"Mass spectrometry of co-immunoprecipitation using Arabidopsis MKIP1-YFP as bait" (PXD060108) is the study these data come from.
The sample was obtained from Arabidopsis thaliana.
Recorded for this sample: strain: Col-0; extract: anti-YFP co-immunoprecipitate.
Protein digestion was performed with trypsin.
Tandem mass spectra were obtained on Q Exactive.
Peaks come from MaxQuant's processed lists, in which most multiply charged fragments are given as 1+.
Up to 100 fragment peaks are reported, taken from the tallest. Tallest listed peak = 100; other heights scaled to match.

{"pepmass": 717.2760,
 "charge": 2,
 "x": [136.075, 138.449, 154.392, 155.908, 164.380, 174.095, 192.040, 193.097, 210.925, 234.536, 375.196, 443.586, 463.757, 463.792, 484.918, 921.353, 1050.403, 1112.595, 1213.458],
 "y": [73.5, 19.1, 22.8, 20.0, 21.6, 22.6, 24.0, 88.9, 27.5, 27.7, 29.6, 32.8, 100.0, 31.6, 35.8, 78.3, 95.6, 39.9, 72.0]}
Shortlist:
1) GYYEDDQGDTDR | probable, 90%
PTMs: none | Mass error: -0.3 ppm | Cleavages seen: 3 of 11 | Precursor neutral mass: 1432.537 Da | Order not fixed by the main ion series: G1-Y2, D5-R12
Fragment annotation: 1050.403 is y_9, 193.097 is a_2, 921.353 is y_8, 136.075 is Imm-Y, 1213.458 is y_10